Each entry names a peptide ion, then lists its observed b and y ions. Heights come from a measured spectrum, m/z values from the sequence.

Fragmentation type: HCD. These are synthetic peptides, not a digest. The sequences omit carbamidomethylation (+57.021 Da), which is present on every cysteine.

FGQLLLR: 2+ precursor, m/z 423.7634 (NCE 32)
175.119	25	y1
205.097	19	b2
288.203	20	y2
333.156	15	b3
401.287	39	y3
446.240	2	b4
514.371	59	y4
642.430	36	y5
699.451	100	y6

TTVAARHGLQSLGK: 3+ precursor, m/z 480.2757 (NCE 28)
147.113	4	y1
203.103	16	b2
204.134	6	y2
302.171	1	b3
317.218	1	y3
397.717	1	b8++
404.250	2	y4
454.259	2	b9++
498.291	2	y9++
518.288	2	b10++
532.309	2	y5
533.809	11	y10++
561.804	2	b11++
569.328	60	y11++
618.862	100	y12++
646.857	2	b13++
669.386	16	y13++
702.414	3	y7

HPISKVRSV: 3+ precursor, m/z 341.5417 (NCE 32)
118.086	2	y1
205.118	4	y2
235.119	47	b2
294.695	2	y5++
338.211	6	y6++
348.203	16	b3
361.219	59	y3
394.753	4	y7++
409.753	2	b7++
435.235	9	b4
443.279	12	y8++
453.269	6	b8++
460.288	90	y4
588.383	20	y5
675.415	100	y6
788.499	32	y7

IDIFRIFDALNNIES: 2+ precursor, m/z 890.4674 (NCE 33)
106.050	9	y1
229.118	24	b2
235.092	9	y2
348.177	7	y3
489.271	3	b4
510.779	12	b8++
546.298	21	b9++
602.840	8	b10++
645.372	30	b5
659.861	15	b11++
716.883	30	b12++
758.456	19	b6
773.425	17	b13++
905.524	36	b7
1020.551	88	b8
1091.588	100	b9
1204.672	76	b10
1291.664	4	y11
1318.715	41	b11
1432.758	56	b12
1438.733	3	y12
1545.842	6	b13

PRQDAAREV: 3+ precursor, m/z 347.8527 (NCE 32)
118.086	9	y1
191.614	16	b3++
249.127	89	b4++
254.161	68	b2
382.220	22	b3
398.215	7	b7++
403.230	32	y3
472.749	43	y8++
474.267	100	y4
497.247	49	b4
545.304	57	y5
568.284	7	b5
639.321	4	b6
660.331	13	y6
788.390	5	y7

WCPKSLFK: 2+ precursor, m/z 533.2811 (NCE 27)
147.113	12	y1
294.181	5	y2
347.117	43	b2
360.226	5	y6++
407.265	1	y3
440.241	10	y7++
494.297	5	y4
622.392	1	y5
719.445	100	y6
772.381	2	b6
879.476	8	y7
919.449	4	b7

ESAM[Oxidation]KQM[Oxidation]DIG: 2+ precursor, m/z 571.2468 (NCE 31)
189.123	68	y2
217.082	38	b2
288.119	16	b3
435.154	16	b4
451.186	8	y4
477.189	43	b8++
691.308	27	b6
707.339	65	y6
838.343	22	b7
854.375	32	y7
925.412	30	y8
953.370	100	b8
1012.444	8	y9

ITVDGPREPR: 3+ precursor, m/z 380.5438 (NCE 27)
175.119	3	y1
215.139	4	b2
272.172	40	y2
356.198	54	y6++
413.712	6	y7++
463.246	39	y8++
513.770	100	y9++

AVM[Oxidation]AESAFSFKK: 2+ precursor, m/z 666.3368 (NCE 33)
147.113	20	y1
171.113	46	b2
275.208	21	y2
318.148	46	b3
389.185	13	b4
422.276	13	y3
472.248	2	y8++
509.308	27	y4
518.228	4	b5
581.284	32	y10++
605.260	4	b6
630.818	6	y11++
656.377	21	y5
727.414	19	y6
814.446	67	y7
943.488	53	y8
1014.525	100	y9
1161.561	30	y10

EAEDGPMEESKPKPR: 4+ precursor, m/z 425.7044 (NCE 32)
175.119	4	y1
201.087	4	b2
249.163	8	y4++
272.172	16	y2
313.211	6	y5++
356.727	15	y6++
400.213	25	y10+++
400.267	5	y3
419.220	10	y11+++
421.248	21	y7++
457.563	2	y12+++
485.769	67	y8++
497.319	100	y4
502.178	10	b5
551.290	53	y9++
599.231	3	b6
599.816	14	y10++
625.414	5	y5
628.327	11	y11++
685.840	6	y12++
712.446	15	y6
841.489	8	y7
970.532	5	y8
1101.572	1	y9

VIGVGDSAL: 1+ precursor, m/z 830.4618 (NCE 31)
203.139	10	y2
213.160	46	b2
270.181	100	b3
290.171	10	y3
369.250	10	b4
462.219	11	y5
541.298	10	b6
561.288	11	y6
618.309	31	y7
699.367	7	b8
731.393	9	y8